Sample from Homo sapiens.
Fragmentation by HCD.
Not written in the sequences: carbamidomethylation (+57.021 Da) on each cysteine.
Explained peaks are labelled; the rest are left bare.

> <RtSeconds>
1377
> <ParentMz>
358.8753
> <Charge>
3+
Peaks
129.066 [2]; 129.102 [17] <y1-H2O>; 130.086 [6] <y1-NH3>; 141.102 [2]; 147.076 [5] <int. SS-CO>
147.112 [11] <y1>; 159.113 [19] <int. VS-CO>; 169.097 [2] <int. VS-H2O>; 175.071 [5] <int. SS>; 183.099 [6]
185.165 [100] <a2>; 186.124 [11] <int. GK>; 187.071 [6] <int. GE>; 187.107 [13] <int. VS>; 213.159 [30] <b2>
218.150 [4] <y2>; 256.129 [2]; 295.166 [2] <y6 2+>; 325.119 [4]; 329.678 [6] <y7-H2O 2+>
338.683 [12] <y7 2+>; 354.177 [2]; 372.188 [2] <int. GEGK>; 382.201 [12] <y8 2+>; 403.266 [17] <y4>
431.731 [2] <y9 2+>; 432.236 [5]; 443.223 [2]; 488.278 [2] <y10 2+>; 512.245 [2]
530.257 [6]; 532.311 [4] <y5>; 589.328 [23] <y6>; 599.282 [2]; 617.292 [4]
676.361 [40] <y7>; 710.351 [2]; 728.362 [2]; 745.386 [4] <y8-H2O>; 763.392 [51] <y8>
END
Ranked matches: {"VLVSSGEGKAK": "99%"}
PTMs: none; Share of listed intensity explained: 90%; Organism: Homo sapiens; Neutral mass: 1073.604 Da; Residues the ladder does not order: G8-K9